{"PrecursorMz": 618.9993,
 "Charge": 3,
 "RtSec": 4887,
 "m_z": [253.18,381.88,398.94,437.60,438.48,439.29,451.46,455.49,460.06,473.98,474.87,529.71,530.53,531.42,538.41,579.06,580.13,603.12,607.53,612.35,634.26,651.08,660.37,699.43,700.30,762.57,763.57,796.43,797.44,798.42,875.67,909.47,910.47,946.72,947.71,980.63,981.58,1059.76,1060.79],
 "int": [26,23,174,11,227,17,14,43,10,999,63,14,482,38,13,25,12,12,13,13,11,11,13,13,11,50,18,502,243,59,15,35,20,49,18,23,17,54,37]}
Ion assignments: y(7) = 796.43, y(7)^2 = 398.94, y(8) = 909.47, y(8)^2 = 455.49, y(9) = 980.63, b(4) = 762.57, b(4)^2 = 381.88, b(5) = 875.67, b(5)^2 = 438.48, b(6) = 946.72, b(6)^2 = 473.98, b(7) = 1059.76, b(7)^2 = 530.53, b(8)^2 = 579.06, b(4) M+1 = 763.57, y(7) M+1 = 797.44, y(8) M+1 = 910.47, b(6) M+1 = 947.71, y(9) M+1 = 981.58, b(7) M+1 = 1060.79
Putative peptide: [+304.2071]-TDIQIALPSGC[+57.0215]YGR
Reliability: 99%
Mods: a TMTpro tag on the N-terminus and carbamidomethylation on C11; Molecular formula: C74[13C]7H132N20[15N]2O25S; Error: +7.0 ppm; Intensity explained: 89%; Taxon: Homo sapiens; Measured neutral mass: 1853.976 Da; Order not shown by the fragments: T1-Q4, S9-R14

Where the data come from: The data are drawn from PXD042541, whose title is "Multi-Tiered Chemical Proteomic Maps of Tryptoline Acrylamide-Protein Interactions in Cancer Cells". The sample originates from Homo sapiens. Experimental condition: strain: Ramos; material: cells. The digest was prepared with trypsin. These are CID spectra. MS2 resolution: low (0.5 m/z tolerance).